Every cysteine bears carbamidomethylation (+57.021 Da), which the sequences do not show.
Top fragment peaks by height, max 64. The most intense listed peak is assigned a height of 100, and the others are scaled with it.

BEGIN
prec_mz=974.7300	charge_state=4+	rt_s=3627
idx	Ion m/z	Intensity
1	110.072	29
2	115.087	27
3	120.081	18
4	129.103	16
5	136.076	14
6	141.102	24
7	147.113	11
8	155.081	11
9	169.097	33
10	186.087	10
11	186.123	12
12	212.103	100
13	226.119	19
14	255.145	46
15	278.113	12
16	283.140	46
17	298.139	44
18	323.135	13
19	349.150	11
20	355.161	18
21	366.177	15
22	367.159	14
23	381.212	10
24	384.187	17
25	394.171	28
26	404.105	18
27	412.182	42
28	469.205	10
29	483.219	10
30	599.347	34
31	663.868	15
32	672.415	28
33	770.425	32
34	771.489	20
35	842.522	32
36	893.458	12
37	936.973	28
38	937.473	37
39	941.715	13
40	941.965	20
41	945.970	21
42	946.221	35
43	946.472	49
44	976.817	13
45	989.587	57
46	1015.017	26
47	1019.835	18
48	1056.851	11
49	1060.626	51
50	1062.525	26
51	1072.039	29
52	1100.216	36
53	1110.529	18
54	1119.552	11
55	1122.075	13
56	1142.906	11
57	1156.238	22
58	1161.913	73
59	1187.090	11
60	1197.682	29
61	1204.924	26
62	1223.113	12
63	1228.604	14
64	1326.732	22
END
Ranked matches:
1) GGPAEGQLQENDRVAMVNGVSMDNVEHAFAVQQLRK selected as M+1 | 85%
Formula: C163H264N52O55S2
Calculated mass: 3893.8901 Da
Bonds covered: 23 of 35
Protein's organism: Homo sapiens
Measured neutral mass: 3894.891 Da (M+1 peak)
Order not shown by the fragments: N11-A15, M16-V17, G19-V20, M22-D23, N24-V25, Q32-R35
Assigned peaks: immonium H (110.072); immonium F (120.081); y1-H2O (129.103); int PA-CO (141.102); y1 (147.113); int GP (155.081); int PA (169.097); int GQ (186.087); b3 (212.103); int GPA (226.119); a4 (255.145); b4 (283.140); int PAE (298.139); int GPAE (355.161); int VEH (366.177); a5 (384.187); b5-H2O (394.171); b5 (412.182); b6 (469.205); int PAEGQ (483.219); y10++ (599.347); y11++ (663.868); y5 (672.415); y13++ (770.425); y6 (771.489); y7 (842.522); y15++ (893.458); y16++ (936.973); y16++ 13C (937.473); y34++++ (945.970); y34++++ 13C (946.221); y34++++ 13C2 (946.472); y26+++ (976.817); y8 (989.587); y18++ (1015.017); y27+++ (1019.835); y9 (1060.626); y28+++ (1062.525); y19++ (1072.039); y29+++ (1100.216); y30+++ (1142.906); y31+++ (1161.913); y21++ (1187.090); y10 (1197.682); y32+++ (1204.924); y33+++ (1228.604); y11 (1326.732)

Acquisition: The sample was taken from Homo sapiens. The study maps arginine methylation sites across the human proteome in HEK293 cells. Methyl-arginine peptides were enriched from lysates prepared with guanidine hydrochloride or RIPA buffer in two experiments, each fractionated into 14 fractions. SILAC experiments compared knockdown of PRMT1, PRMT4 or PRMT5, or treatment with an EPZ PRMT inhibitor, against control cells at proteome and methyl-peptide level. The sample: strain: HEK293; material: cells; extract: total proteome; method: SILAC labelling; fraction: 09. Cleaved with trypsin. Fragmentation: HCD.